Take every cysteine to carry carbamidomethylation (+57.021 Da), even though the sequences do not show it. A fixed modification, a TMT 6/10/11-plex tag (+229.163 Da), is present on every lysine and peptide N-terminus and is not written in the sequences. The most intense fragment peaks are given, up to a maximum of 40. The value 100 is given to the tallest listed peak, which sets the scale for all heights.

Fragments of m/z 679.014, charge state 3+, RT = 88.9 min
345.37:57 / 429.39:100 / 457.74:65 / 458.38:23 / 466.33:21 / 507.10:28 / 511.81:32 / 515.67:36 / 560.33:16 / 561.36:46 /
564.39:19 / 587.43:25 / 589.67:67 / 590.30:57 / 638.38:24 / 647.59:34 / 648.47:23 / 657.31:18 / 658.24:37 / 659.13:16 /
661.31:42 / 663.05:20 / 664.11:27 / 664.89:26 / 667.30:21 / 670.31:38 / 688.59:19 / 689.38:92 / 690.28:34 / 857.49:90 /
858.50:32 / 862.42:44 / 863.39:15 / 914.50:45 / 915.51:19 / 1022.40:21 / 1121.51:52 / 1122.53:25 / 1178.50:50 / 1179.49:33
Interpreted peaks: 689.38 y4; 345.37 y4++; 857.49 y6; 429.39 y6++; 914.50 y7; 457.74 y7++; 507.10 y8++; 587.43 y9++; 862.42 b6; 1022.40 b7; 511.81 b7++; 1121.51 b8; 561.36 b8++; 1178.50 b9; 589.67 b9++; 638.38 b10++; 690.28 y4 isotope; 858.50 y6 isotope; 863.39 b6 isotope; 915.51 y7 isotope; 1122.53 b8 isotope; 1179.49 b9 isotope
Shortlist:
* M(+15.99)ADEAVCVGPAPTS(+27.99)K | 0.20
* M(+15.99)ADEAVCVGPAPT(+27.99)SK | 0.15
Measured neutral mass: 2034.020 Da

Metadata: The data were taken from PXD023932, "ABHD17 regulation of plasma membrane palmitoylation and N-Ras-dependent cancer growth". The sample was obtained from Homo sapiens. Conditions of this sample: strain: OCI-AML3; material: cells. Cleaved with trypsin. Ions fragmented via CID. Fragment tolerance: 0.5 m/z.